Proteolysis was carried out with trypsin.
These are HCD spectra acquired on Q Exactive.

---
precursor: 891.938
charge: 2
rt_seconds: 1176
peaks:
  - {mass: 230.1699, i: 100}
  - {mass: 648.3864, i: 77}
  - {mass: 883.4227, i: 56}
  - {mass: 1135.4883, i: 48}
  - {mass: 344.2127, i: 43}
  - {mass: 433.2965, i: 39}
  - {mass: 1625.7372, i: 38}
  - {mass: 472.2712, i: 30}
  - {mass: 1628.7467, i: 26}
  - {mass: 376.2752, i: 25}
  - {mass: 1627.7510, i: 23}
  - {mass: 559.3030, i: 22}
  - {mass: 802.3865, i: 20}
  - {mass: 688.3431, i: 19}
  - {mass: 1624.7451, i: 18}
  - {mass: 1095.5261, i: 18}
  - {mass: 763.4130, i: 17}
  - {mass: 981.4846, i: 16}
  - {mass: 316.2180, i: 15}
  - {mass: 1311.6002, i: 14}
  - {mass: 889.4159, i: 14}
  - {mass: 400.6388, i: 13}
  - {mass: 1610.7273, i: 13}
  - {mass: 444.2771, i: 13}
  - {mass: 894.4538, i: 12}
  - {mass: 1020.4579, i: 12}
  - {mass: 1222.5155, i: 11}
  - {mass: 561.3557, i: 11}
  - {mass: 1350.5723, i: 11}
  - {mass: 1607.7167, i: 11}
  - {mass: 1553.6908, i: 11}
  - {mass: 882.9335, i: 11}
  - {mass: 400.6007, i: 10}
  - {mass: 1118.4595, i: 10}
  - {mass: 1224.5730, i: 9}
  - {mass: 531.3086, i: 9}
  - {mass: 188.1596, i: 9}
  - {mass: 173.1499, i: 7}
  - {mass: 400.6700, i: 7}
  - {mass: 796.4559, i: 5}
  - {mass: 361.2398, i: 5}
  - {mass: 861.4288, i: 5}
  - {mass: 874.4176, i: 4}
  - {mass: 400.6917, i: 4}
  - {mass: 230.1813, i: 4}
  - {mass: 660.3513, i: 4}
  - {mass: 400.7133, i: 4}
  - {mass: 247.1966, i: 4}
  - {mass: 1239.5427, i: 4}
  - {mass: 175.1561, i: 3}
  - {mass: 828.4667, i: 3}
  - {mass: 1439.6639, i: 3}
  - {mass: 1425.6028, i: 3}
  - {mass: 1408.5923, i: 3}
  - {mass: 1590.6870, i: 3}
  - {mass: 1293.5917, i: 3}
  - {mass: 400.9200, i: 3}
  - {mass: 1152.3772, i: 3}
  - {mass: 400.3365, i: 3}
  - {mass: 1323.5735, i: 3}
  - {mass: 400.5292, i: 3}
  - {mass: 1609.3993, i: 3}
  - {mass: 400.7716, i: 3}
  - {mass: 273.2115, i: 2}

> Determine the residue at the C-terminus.
Lysine, written K.

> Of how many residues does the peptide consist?
12 residues in total.

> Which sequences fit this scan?
[TMT6plex]-NQSENSMDSQGK[TMT6plex]
Confidence: 99%

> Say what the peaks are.
230.1699: intact tag; 316.2180: a1; 344.2127: b1; 376.2752: y1; 433.2965: y2; 444.2771: a2; 472.2712: b2; 531.3086: a3; 559.3030: b3; 561.3557: y3; 648.3864: y4; 660.3513: a4; 688.3431: b4; 763.4130: y5; 802.3865: b5; 861.4288: a6; 882.9335: p-H2O^2; 883.4227: p-NH3^2; 889.4159: b6; 894.4538: y6; 981.4846: y7; 1020.4579: b7; 1095.5261: y8; 1118.4595: b8-NH3; 1135.4883: b8; 1222.5155: b9; 1224.5730: y9; 1293.5917: y10-H2O; 1311.6002: y10; 1350.5723: b10; 1439.6639: y11

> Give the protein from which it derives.
Leucine-rich repeat flightless-interacting protein 1 (Lrrfip1, Q66HF9), residues 372 to 383; the same sequence is also encoded elsewhere (other genes: 1).

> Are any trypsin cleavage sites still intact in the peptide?
It has none.

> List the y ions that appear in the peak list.
y1, y2, y3, y4, y5, y6, y7, y8, y9, y10 and y11.